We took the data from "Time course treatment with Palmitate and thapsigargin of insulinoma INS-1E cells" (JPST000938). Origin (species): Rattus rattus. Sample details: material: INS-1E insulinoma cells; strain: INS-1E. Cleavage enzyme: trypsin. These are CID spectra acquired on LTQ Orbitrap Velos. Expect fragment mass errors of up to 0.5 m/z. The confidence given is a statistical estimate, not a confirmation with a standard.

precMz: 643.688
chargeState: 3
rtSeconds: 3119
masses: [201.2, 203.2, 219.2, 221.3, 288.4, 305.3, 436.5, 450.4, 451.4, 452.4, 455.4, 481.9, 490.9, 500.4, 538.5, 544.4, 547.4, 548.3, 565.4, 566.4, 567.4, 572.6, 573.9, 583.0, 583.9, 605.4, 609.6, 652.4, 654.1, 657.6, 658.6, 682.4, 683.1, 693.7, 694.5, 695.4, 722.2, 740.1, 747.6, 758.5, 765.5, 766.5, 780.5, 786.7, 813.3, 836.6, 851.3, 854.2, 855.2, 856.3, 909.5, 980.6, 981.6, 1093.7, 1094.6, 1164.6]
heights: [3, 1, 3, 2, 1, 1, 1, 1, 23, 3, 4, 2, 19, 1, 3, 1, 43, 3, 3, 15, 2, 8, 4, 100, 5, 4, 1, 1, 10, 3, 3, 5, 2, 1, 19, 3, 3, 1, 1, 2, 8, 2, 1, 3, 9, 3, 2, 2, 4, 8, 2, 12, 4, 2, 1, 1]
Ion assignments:
mz,ion
451.4,y1
452.4,y1 isotope
481.9,b6-H2O++
490.9,b6++
538.5,b7-H2O++
547.4,b7++
566.4,y2
567.4,y2 isotope
573.9,b8-H2O++
583.0,b8++
605.4,y3-H2O
652.4,b3
654.1,b10++
682.4,b11++
694.5,y4
695.4,y4 isotope
765.5,y5
766.5,y5 isotope
780.5,b4
836.6,y6
909.5,b5
980.6,b6
981.6,b6 isotope
1093.7,b7
1094.6,b7 isotope
Potential peptides:
1. [iTRAQ8plex]-EAFQEALAAAGDK[iTRAQ8plex] | 99%
Molecular formula: C71[13C]14H137N21[15N]2O27
Calculated monoisotopic mass: 1928.0465 Da
Explained intensity: 77%
Backbone bonds with an ion: 10 of 12
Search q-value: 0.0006
Precursor neutral mass: 1928.042 Da
Order not shown by the fragments: E1-F3